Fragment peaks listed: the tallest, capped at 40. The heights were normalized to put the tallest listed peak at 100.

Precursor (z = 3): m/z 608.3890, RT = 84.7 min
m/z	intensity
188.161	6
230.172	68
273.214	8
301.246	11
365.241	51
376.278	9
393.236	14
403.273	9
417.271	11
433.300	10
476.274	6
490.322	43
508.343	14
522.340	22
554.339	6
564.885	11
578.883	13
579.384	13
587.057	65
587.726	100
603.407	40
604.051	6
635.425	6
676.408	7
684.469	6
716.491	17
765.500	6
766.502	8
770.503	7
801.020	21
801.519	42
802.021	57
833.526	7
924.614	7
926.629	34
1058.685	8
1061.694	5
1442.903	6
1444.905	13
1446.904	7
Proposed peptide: (+229.16)-YM(+15.99)K(+229.16)PLILGGK(+229.16) 99%
Mods: a TMT 6/10/11-plex tag on the N-terminus, oxidation on M2, a TMT 6/10/11-plex tag on K3 and a TMT 6/10/11-plex tag on K10
Calculated monoisotopic mass: 1822.1359 Da
Precursor mass error: +5.1 ppm
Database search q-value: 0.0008
Protein: DNA topoisomerase (ATP-hydrolyzing) (Dhaf_2676, B8FW90)
Protein positions: 521-530
Stretches of unproven order: M2-K3, P4-L5
Ion assignments: {"376.278": "y1", "433.300": "y2", "490.322": "y3", "603.407": "y4", "716.491": "y5", "926.629": "y7", "393.236": "b1", "554.339": "b5 2+", "476.274": "b2-CH4SO", "365.241": "a1", "587.057": "prec-CH4SO 3+", "230.172": "intact tag"}

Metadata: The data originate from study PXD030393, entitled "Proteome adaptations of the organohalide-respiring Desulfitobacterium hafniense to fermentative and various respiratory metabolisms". The specimen is from Desulfitobacterium hafniense DCB-2. Sample details: strain: DCB-2; material: cells; extract: OFF-Gel peptide fraction; fraction: 12. Digestion enzyme: trypsin. Peptides were fragmented with HCD and the spectra were recorded on Orbitrap Fusion Lumos.